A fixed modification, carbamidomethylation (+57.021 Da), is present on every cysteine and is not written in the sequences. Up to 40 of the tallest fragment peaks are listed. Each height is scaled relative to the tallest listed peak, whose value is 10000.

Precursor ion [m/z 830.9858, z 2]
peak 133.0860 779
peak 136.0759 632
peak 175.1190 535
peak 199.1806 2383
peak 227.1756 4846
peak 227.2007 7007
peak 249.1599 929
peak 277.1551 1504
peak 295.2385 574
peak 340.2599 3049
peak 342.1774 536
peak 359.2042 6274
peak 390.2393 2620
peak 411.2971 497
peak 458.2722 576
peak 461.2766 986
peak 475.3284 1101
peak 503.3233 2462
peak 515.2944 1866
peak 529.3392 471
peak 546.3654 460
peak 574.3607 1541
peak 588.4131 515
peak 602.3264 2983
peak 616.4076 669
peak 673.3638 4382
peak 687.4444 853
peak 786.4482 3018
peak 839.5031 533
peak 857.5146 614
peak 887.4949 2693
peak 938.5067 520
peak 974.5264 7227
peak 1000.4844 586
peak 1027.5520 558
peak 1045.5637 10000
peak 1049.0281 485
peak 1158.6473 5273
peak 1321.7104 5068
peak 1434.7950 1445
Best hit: LIIYAGEVTLGEKVR
Match confidence: good, 85%
Precursor error: +0.7 ppm
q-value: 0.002
Neutral mass: 1659.957 Da
Specificity: one end was not made by the enzyme
Order not shown by the fragments: G6-V14
Peak labels: 175.12: y1 | 1158.65: y11 | 1321.71: y12 | 1434.80: y13 | 227.18: b2 | 340.26: b3 | 503.32: b4 | 574.36: b5 | 199.18: a2 | 475.33: a4 | 546.37: a5 | 390.24: IIY internal | 461.28: IIYA internal | 136.08: Y immonium

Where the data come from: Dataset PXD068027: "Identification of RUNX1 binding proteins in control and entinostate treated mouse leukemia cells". The sample originates from Mus musculus. Nuclear lysate anti-RUNX1 immunoprecipitation; chloroform/methanol cleanup, DTT/iodoacetamide, trypsin digestion, C18 cleanup; nano-LC C18 50 cm, 155 min gradient. The sample was digested using trypsin. Precursors were fragmented using HCD; instrument: Orbitrap Fusion Lumos.